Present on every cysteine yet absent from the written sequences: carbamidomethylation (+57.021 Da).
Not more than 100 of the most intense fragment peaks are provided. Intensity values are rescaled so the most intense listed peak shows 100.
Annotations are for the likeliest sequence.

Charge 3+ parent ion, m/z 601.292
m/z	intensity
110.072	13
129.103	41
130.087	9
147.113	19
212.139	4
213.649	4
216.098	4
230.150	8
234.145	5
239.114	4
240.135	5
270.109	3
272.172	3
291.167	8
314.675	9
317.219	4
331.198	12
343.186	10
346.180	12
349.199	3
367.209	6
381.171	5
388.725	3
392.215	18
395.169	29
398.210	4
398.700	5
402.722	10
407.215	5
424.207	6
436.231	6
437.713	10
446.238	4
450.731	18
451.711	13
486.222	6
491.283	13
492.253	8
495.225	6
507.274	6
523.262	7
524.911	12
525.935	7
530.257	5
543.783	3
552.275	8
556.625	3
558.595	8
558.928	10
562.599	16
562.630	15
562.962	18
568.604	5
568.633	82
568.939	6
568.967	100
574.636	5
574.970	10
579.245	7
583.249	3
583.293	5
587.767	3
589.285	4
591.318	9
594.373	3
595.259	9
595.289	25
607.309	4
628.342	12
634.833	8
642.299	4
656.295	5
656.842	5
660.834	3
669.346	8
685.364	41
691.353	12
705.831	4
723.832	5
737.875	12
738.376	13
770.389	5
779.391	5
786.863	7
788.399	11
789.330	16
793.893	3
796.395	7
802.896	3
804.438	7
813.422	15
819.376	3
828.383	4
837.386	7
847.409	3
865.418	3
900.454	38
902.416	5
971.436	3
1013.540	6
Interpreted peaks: 568.967 prec-H3PO4 3+ isotope, 568.633 prec-H3PO4 3+, 129.103 y1-H2O, 685.364 y7, 900.454 y9, 395.169 b7 2+, 595.289 prec-H2O 3+, 147.113 y1, 392.215 y4, 450.731 y9 2+, 789.330 b7, 813.422 y8, 491.283 y5, 110.072 Imm-H, 738.376 y15-H3PO4 2+ isotope, 451.711 b8 2+, 737.875 y15-H3PO4 2+, 524.911 y15 3+, 628.342 y6, 691.353 b7-H3PO4, 346.180 b7-H3PO4 2+, 788.399 y16-H3PO4 2+, 558.928 y16 3+ isotope, 402.722 b8-H3PO4 2+, 343.186 y7 2+, 314.675 y6 2+, 591.318 y12 2+, 130.087 y1-NH3, 230.150 b2, 558.595 y16 3+, 634.833 y13 2+, 669.346 y14-H3PO4 2+, 291.167 y3, 804.438 b8-H3PO4, 523.262 b5-H3PO4, 837.386 y16 2+, 796.395 y8-NH3, 786.863 y15 2+, 1013.540 y10, 486.222 b9-H2O 2+, 367.209 b3, 436.231 b4-H3PO4, 507.274 y10 2+, 495.225 b9 2+, 902.416 b8, 656.295 b12 2+, 234.145 y2, 407.215 y8 2+, 398.700 y8-NH3 2+, 779.391 b16-H3PO4 2+, 656.842 b13-H3PO4 2+, 398.210 y8-H2O 2+, 446.238 b9-H3PO4 2+, 212.139 b2-H2O, 607.309 b12-H3PO4 2+, 239.114 internal-TH, 828.383 b16 2+, 216.098 internal-SQ, 705.831 b13 2+, 587.767 b11 2+, 819.376 b16-H2O 2+, 971.436 b9-H2O, 349.199 b3-H2O
Sequences that fit:
1. KTHS(+79.97)SPALSQGHVTGSK [fair]
2. KTHSS(+79.97)PALSQGHVTGSK [speculative]
Species: Homo sapiens

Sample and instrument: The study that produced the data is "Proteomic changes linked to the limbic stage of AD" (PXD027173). Sample species: Homo sapiens. Sample details: material: brain tissue, entorhinal cortex; clinical group: Alzheimer's disease (Braak stage III-IV); extract: Fe(III)-IMAC phosphopeptide enrichment. Proteins were digested with trypsin. The fragmentation method was HCD, and the measurements were made on Q Exactive HF.